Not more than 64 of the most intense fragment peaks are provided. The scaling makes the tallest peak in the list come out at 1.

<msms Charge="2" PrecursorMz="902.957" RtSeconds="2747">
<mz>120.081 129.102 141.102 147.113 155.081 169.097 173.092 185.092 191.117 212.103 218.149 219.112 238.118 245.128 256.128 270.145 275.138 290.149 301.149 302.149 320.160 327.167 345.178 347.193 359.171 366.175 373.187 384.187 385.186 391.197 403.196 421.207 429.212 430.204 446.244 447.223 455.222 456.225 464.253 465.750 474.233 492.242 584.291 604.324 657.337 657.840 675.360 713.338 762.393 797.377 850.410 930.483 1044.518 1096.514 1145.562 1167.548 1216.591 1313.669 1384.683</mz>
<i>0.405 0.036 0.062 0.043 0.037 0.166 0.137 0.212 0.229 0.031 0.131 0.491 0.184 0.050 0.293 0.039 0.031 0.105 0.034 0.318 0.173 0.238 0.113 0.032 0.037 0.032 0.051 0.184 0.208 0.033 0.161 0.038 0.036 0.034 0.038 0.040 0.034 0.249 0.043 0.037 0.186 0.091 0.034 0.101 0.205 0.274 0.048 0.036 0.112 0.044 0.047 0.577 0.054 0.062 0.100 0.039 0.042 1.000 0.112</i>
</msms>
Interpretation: FATTAPATNPASASAVQ(deam)AK (confidence 0.99)
Chemical formula: C78H125N21O28
Intensity explained: 81%
Bonds covered: 13 of 18
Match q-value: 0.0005
Observed mass: 1803.899 Da
Fragment ions: 147.113 [y_1], 218.149 [y_2], 347.193 [y_3], 604.324 [y_6], 675.360 [y_7], 762.393 [y_8], 930.483 [y_10], 465.750 [y_10++], 1044.518 [y_11], 1145.562 [y_12], 1313.669 [y_14], 657.337 [y_14++], 1384.683 [y_15], 219.112 [b_2], 320.160 [b_3], 421.207 [b_4], 492.242 [b_5], 129.102 [y_1-H2O], 302.149 [b_3-H2O], 403.196 [b_4-H2O], 474.233 [b_5-H2O], 191.117 [a_2], 464.253 [a_5], 141.102 [int. AP-CO], 155.081 [int. AT-H2O], 169.097 [int. AP], 173.092 [int. AT], 212.103 [int. NP], 238.118 [int. PAS-H2O], 256.128 [int. PAS], 270.145 [int. TAP], 327.167 [int. PASA], 345.178 [int. ATTA], 384.187 [int. PATN], 120.081 [immonium F], 657.840 [y_14++ isotope]

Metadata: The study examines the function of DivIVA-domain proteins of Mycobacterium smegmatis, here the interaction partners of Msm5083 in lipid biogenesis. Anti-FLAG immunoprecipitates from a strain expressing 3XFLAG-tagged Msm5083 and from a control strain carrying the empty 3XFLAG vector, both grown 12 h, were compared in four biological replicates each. The sample: organism: Mycobacterium smegmatis; material: cell lysate immunoprecipitate; treatment: anti-FLAG pull-down; time: 12 h growth. Protease for the digest: trypsin. Which instrument and fragmentation? orbitrap and HCD.